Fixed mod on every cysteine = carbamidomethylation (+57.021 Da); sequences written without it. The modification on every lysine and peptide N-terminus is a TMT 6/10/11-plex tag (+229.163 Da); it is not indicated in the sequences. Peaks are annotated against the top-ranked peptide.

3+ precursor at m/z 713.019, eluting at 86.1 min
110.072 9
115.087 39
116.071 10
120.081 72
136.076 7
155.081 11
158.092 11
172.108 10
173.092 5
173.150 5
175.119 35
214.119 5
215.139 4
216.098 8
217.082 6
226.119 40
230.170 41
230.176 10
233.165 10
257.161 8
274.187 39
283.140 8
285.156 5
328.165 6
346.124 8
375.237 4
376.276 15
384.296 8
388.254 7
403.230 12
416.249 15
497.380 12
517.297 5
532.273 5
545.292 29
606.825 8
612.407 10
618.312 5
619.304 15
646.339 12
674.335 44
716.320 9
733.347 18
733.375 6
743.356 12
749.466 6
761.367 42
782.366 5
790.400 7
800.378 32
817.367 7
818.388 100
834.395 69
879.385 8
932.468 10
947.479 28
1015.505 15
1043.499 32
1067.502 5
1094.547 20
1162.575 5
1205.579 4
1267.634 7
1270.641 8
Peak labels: {"175.119": "y1", "274.187": "y2", "403.230": "y3", "532.273": "y4", "619.304": "y5", "733.347": "y6", "834.395": "y7", "947.479": "y8", "1094.547": "y9", "416.249": "b1", "545.292": "b2", "674.335": "b3", "761.367": "b4", "818.388": "b5", "1043.499": "b7", "158.092": "y1-NH3", "257.161": "y2-NH3", "716.320": "y6-NH3", "817.367": "y7-NH3", "1205.579": "y10-NH3", "743.356": "b4-H2O", "800.378": "b5-H2O", "388.254": "a1", "517.297": "a2", "646.339": "a3", "733.375": "a4", "1015.505": "a7", "155.081": "internal GP", "215.139": "internal IT", "216.098": "internal TN", "217.082": "internal ES", "226.119": "internal PQ", "283.140": "internal GPQ", "346.124": "internal EES", "120.081": "imm. F", "230.170": "intact tag"}
What it could be:
* WEESGPQFITNSEEVR, probability 99%
Modified residues: only the fixed ones
Share of listed intensity explained: 77%
Cleavages seen: 14 of 15
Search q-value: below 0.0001
Protein match: Mitotic spindle assembly checkpoint protein MAD2A (MAD2L1, Q13257)
Species: Homo sapiens
Neutral mass: 2136.035 Da
Residues the ladder does not order: P6-Q7

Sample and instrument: Sample: Homo sapiens. Digestion enzyme: trypsin. Acquisition details: instrument Q Exactive HF, fragmentation HCD.